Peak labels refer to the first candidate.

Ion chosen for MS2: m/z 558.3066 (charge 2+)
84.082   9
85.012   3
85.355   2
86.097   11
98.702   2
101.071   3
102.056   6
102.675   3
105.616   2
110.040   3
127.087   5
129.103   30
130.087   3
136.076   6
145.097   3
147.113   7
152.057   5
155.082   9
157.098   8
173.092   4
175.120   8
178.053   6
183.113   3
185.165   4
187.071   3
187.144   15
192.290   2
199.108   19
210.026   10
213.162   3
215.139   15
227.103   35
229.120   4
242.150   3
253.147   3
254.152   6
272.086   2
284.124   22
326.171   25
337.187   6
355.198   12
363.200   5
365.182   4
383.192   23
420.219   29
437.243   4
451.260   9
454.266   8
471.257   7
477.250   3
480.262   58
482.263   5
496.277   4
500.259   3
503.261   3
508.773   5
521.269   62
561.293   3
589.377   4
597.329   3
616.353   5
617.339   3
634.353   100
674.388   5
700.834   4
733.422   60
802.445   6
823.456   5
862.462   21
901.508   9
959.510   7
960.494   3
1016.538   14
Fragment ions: y1 +R = 175.120 | y3 +ST = 363.200 | y4 +G = 420.219 | y5 +T = 521.269 | y6 +L = 634.353 | y7 +V = 733.422 | y8 +E = 862.462 | y9 +P = 959.510 | y9++ = 480.262 | y10 +G = 1016.538 | y10++ = 508.773 | b2 +VG = 157.098 | b3 +P = 254.152 | b4 +E = 383.192 | b5 +V = 482.263 | y5-H2O = 503.261 | y9-H2O++ = 471.257 | y10-NH3++ = 500.259 | b4-H2O = 365.182 | a2 = 129.103 | a4 = 355.198 | a5 = 454.266 | int. GP-CO = 127.087 | int. GP = 155.082 | int. VL-CO = 185.165 | int. LT-CO = 187.144 | int. PE-CO = 199.108 | int. VL = 213.162 | int. LT = 215.139 | int. PE = 227.103 | int. EV = 229.120 | int. GPE = 284.124 | int. PEV = 326.171 | int. PEVLTG = 597.329 | Imm-L/I = 86.097 | Imm-E = 102.056
Likeliest peptide: VGPEVLTGSTR
Conf.: very high
Modifications: none | Formula: C47H82N14O17 | Calculated monoisotopic mass: 1114.5982 Da | Mass error: +0.4 ppm | Matched intensity: 80% | Backbone bonds with an ion: 9 of 10 | Protein: N-acetylmuramic acid 6-phosphate etherase (murQ, Q99X30) | Residues: 183-193 | Neutral mass: 1114.599 Da | Residues whose order the peaks leave open: S9-T10

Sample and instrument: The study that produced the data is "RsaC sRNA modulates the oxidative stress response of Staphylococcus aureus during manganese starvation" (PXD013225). The biological source of the sample is Staphylococcus aureus. Conditions of this sample: material: cytoplasmic proteins; method: label-free nanoLC-MS/MS. The protein sample was treated with trypsin for digestion.